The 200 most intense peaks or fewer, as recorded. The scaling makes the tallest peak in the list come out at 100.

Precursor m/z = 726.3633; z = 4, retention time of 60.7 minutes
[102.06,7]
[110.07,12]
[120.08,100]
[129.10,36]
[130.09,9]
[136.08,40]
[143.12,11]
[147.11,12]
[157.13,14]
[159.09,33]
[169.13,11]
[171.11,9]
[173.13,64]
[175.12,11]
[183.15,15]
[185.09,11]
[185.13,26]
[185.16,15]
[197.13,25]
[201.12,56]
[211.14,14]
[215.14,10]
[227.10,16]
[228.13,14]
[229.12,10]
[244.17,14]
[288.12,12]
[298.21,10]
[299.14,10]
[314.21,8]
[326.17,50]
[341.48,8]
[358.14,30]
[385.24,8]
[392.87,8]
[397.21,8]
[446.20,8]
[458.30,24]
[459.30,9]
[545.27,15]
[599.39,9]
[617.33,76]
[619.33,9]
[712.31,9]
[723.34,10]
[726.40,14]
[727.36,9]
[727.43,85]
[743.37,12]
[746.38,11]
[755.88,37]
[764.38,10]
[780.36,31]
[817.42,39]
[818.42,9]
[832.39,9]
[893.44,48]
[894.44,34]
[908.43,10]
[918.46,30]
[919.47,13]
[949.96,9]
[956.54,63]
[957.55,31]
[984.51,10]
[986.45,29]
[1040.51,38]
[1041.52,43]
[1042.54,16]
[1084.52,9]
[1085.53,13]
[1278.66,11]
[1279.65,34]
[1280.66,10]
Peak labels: [(147.11, "y1"), (617.33, "y5"), (746.38, "y6"), (817.42, "y7"), (918.46, "y8"), (288.12, "b3"), (723.34, "b7"), (780.36, "b8"), (893.44, "b9"), (1040.51, "b10"), (743.37, "b14²⁺"), (129.10, "y1-H2O"), (130.09, "y1-NH3"), (228.13, "int. GIG"), (299.14, "int. PSN"), (358.14, "int. PEM"), (446.20, "int. FPSN"), (545.27, "int. PSNFV"), (102.06, "immonium E"), (110.07, "immonium H"), (120.08, "immonium F"), (818.42, "y7 13C"), (894.44, "b9 13C"), (919.47, "y8 13C"), (1041.52, "b10 13C")]
Peptide call: GETHQGIGLFPSNFVTADLTAEPEMIK - high
Mods: none
Formula: C129H200N32O42S
Calculated mass: 2901.4219 Da
Precursor error: +0.8 ppm
Intensity explained: 40%
Cleavages seen: 11 of 26
Protein's organism: Homo sapiens
Observed mass: 2901.424 Da
Stretches of unproven order: G1-T3, H4-I7, P11-F14, V15-L19, P23-I26

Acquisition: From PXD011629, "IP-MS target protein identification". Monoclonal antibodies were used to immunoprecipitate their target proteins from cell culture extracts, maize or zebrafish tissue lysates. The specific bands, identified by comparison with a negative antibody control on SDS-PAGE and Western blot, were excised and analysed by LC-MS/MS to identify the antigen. Antibody cross-linked to CNBr-activated Sepharose 4B, pull-down from membrane or nuclear extracts; target band excised from Coomassie-stained SDS-PAGE, in-gel digested; LC-MS/MS on Q Exactive or LTQ Orbitrap Velos. Recorded for this sample: material: SDS-PAGE gel band of immunoprecipitate; treatment: immunoprecipitation with monoclonal antibody; extract: antibody pull-down, in-gel digest. Enzyme: trypsin. Fragmentation method: HCD.